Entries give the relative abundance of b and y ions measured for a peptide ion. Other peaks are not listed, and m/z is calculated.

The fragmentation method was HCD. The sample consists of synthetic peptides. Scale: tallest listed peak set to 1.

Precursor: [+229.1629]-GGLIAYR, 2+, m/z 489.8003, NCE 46
175.119 = 0.65 [y1]
287.192 = 0.05 [b1]
338.182 = 0.06 [y2]
344.213 = 0.38 [b2]
409.219 = 0.07 [y3]
457.297 = 1.00 [b3]
522.303 = 0.03 [y4]
570.381 = 0.43 [b4]
641.418 = 0.12 [b5]
692.409 = 0.03 [y6]

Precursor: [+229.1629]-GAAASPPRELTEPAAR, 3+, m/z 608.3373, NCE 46
175.119 = 1.00 [y1]
246.156 = 0.11 [y2]
287.192 = 0.17 [b1]
317.193 = 0.06 [y3]
358.229 = 0.30 [b2]
414.246 = 0.70 [y4]
429.266 = 0.59 [b3]
469.274 = 0.04 [b8(2+)]
500.303 = 0.69 [b4]
533.796 = 0.02 [b9(2+)]
543.289 = 0.05 [y5]
587.335 = 0.58 [b5]
590.338 = 0.05 [b10(2+)]
618.838 = 0.05 [y11(2+)]
640.862 = 0.05 [b11(2+)]
644.336 = 0.08 [y6]
705.383 = 0.05 [b12(2+)]
757.420 = 0.09 [y7]
886.463 = 0.11 [y8]
1394.739 = 0.03 [y13]
1465.776 = 0.02 [y14]

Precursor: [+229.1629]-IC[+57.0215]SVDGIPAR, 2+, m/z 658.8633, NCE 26
175.119 = 0.17 [y1]
343.209 = 0.12 [y3]
343.254 = 0.16 [b1]
503.285 = 0.04 [b2]
513.314 = 1.00 [y5]
590.317 = 0.03 [b3]
628.341 = 0.04 [y6]
689.385 = 0.04 [b4]
727.410 = 0.03 [y7]
804.412 = 0.85 [b5]
814.442 = 0.05 [y8]
861.434 = 0.12 [b6]
974.518 = 0.45 [b7]
1071.571 = 0.01 [b8]
1142.608 = 0.09 [b9]

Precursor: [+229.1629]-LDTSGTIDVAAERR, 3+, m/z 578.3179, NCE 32
166.114 = 0.58 [y2(2+)]
175.119 = 0.27 [y1]
301.672 = 0.06 [y5(2+)]
331.220 = 0.05 [y2]
343.254 = 0.06 [b1]
351.206 = 1.00 [y6(2+)]
408.720 = 0.06 [y7(2+)]
458.281 = 0.16 [b2]
465.262 = 0.04 [y8(2+)]
531.300 = 0.07 [y4]
559.329 = 0.06 [b3]
587.812 = 0.05 [y11(2+)]
602.337 = 0.09 [y5]
638.336 = 0.17 [y12(2+)]
646.361 = 0.07 [b4]
701.405 = 0.27 [y6]
703.382 = 0.09 [b5]
779.917 = 0.16 [b13(2+)]
804.430 = 0.21 [b6]
816.432 = 0.05 [y7]
1032.541 = 0.28 [b8]
1402.726 = 0.04 [b12]

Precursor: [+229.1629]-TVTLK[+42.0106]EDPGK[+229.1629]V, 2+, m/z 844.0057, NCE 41
331.218 = 0.40 [b1]
430.286 = 0.26 [b2]
472.287 = 0.05 [b6(2+)]
475.344 = 0.06 [y2]
531.334 = 0.32 [b3]
532.366 = 0.08 [y3]
629.418 = 1.00 [y4]
644.418 = 0.13 [b4]
744.445 = 0.05 [y5]
814.524 = 0.10 [b5]
873.488 = 0.03 [y6]
943.566 = 0.05 [b6]
1043.593 = 0.02 [y7]
1058.593 = 0.16 [b7]
1156.677 = 0.01 [y8]
1257.725 = 0.02 [y9]

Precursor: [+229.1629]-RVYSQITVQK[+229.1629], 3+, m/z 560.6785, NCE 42
193.639 = 0.11 [b1(2+)]
243.174 = 0.02 [b2(2+)]
252.671 = 0.03 [y2(2+)]
324.705 = 0.05 [b3(2+)]
368.221 = 0.17 [b4(2+)]
376.276 = 0.85 [y1]
386.271 = 0.11 [b1]
432.250 = 0.96 [b5(2+)]
485.340 = 0.03 [b2]
488.793 = 0.24 [b6(2+)]
504.334 = 1.00 [y2]
516.816 = 0.04 [y7(2+)]
539.316 = 0.24 [b7(2+)]
588.851 = 0.03 [b8(2+)]
603.403 = 0.46 [y3]
648.403 = 0.03 [b3]
652.880 = 0.02 [b9(2+)]
704.450 = 0.41 [y4]
735.435 = 0.11 [b4]
817.534 = 0.05 [y5]
863.494 = 0.27 [b5]
976.578 = 0.04 [b6]
1032.625 = 0.02 [y7]
1077.625 = 0.05 [b7]
1176.694 = 0.02 [b8]
1304.752 = 0.01 [b9]

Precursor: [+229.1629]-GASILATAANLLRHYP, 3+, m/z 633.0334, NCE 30
116.071 = 0.18 [y1]
279.134 = 0.22 [y2]
416.193 = 0.04 [y3]
445.261 = 0.04 [b3]
456.756 = 0.02 [y7(2+)]
492.275 = 0.02 [y8(2+)]
527.793 = 0.04 [y9(2+)]
558.345 = 0.40 [b4]
572.294 = 0.09 [y4]
578.317 = 0.04 [y10(2+)]
613.836 = 0.02 [y11(2+)]
671.429 = 0.33 [b5]
685.378 = 0.13 [y5]
741.454 = 0.62 [b13(2+)]
742.466 = 0.38 [b6]
798.462 = 0.09 [y6]
809.983 = 1.00 [b14(2+)]
843.514 = 0.07 [b7]
891.515 = 0.18 [b15(2+)]
912.505 = 0.18 [y7]
914.551 = 0.04 [b8]
983.542 = 0.16 [y8]
985.588 = 0.04 [b9]
1054.579 = 0.09 [y9]
1155.627 = 0.07 [y10]
1226.664 = 0.04 [y11]

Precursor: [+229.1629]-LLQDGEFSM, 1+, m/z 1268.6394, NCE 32
343.254 = 0.51 [b1]
456.338 = 0.45 [b2]
584.397 = 0.36 [b3]
699.424 = 1.00 [b4]
756.445 = 0.16 [b5]
885.488 = 0.71 [b6]
926.392 = 0.04 [y8]
1032.556 = 0.29 [b7]
1119.588 = 0.23 [b8]

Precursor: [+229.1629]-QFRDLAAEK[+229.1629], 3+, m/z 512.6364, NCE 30
120.081 = 0.02 [immonium F]
288.681 = 0.06 [y3(2+)]
324.200 = 0.04 [y4(2+)]
331.203 = 0.21 [b3(2+)]
358.229 = 0.09 [b1]
376.276 = 0.48 [y1]
388.716 = 1.00 [b4(2+)]
445.258 = 0.14 [b5(2+)]
480.777 = 0.19 [b6(2+)]
505.318 = 0.54 [y2]
516.306 = 0.15 [y7(2+)]
576.355 = 0.73 [y3]
580.817 = 0.24 [b8(2+)]
647.393 = 0.41 [y4]
760.477 = 0.32 [y5]
776.425 = 0.04 [b4]
875.504 = 0.10 [y6]
960.546 = 0.03 [b6]
1160.626 = 0.05 [b8]

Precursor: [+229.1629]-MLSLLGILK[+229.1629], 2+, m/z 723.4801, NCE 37
361.211 = 0.88 [b1]
376.276 = 0.79 [y1]
474.295 = 0.57 [b2]
489.360 = 0.68 [y2]
561.327 = 0.75 [b3]
602.444 = 0.20 [y3]
659.465 = 1.00 [y4]
674.411 = 0.71 [b4]
772.549 = 0.55 [y5]
787.495 = 0.57 [b5]
844.516 = 0.58 [b6]
885.633 = 0.21 [y6]
957.600 = 0.37 [b7]
972.665 = 0.40 [y7]
1070.684 = 0.17 [b8]
1085.750 = 0.29 [y8]

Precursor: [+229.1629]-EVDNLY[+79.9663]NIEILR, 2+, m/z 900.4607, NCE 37
175.119 = 0.90 [y1]
288.203 = 0.25 [y2]
359.213 = 0.95 [b1]
401.287 = 0.52 [y3]
458.281 = 0.34 [b2]
530.330 = 0.18 [y4]
573.308 = 1.00 [b3]
643.414 = 0.11 [y5]
687.351 = 0.34 [b4]
757.457 = 0.11 [y6]
800.435 = 0.45 [b5]
1000.486 = 0.10 [y7]
1043.465 = 0.13 [b6]
1113.570 = 0.08 [y8]
1157.508 = 0.28 [b7]
1227.613 = 0.41 [y9]
1270.592 = 0.09 [b8]
1342.640 = 0.15 [y10]
1399.634 = 0.13 [b9]
1441.709 = 0.13 [y11]
1512.719 = 0.03 [b10]
1625.802 = 0.08 [b11]

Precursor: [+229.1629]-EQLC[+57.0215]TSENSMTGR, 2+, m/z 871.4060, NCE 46
175.119 = 0.42 [y1]
232.140 = 0.14 [y2]
333.188 = 0.11 [y3]
359.213 = 0.81 [b1]
464.229 = 0.12 [y4]
487.271 = 1.00 [b2]
551.261 = 0.14 [y5]
600.355 = 0.55 [b3]
665.304 = 0.22 [y6]
760.386 = 0.35 [b4]
794.346 = 0.06 [y7]
861.434 = 0.16 [b5]
881.378 = 0.12 [y8]
948.466 = 0.15 [b6]
982.426 = 0.11 [y9]
1077.508 = 0.12 [b7]
1142.457 = 0.10 [y10]
1191.551 = 0.08 [b8]
1255.541 = 0.06 [y11]
1383.599 = 0.06 [y12]
1567.693 = 0.03 [b12]

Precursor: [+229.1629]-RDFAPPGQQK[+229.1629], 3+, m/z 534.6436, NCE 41
193.639 = 0.08 [b1(2+)]
251.153 = 1.00 [b2(2+)]
324.687 = 0.26 [b3(2+)]
360.206 = 0.39 [b4(2+)]
376.276 = 0.92 [y1]
393.737 = 0.16 [y5(2+)]
408.732 = 0.64 [b5(2+)]
442.264 = 0.31 [y6(2+)]
457.258 = 0.09 [b6(2+)]
485.769 = 0.10 [b7(2+)]
501.298 = 0.19 [b2]
504.334 = 0.45 [y2]
648.367 = 0.21 [b3]
689.414 = 0.58 [y4]
719.404 = 0.48 [b4]
786.467 = 0.71 [y5]
883.520 = 0.15 [y6]
970.531 = 0.08 [b7]

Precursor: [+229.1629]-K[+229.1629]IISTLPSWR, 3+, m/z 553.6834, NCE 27
175.119 = 0.41 [y1]
273.145 = 0.04 [y4(2+)]
294.218 = 0.27 [b1(2+)]
350.760 = 0.52 [b2(2+)]
361.198 = 0.05 [y2]
407.302 = 0.69 [b3(2+)]
450.818 = 0.24 [b4(2+)]
501.342 = 0.34 [b5(2+)]
545.283 = 0.38 [y4]
557.884 = 1.00 [b6(2+)]
587.428 = 0.04 [b1]
649.926 = 0.36 [b8(2+)]
658.367 = 0.03 [y5]
759.415 = 0.08 [y6]
846.447 = 0.28 [y7]
959.531 = 0.11 [y8]
1072.615 = 0.05 [y9]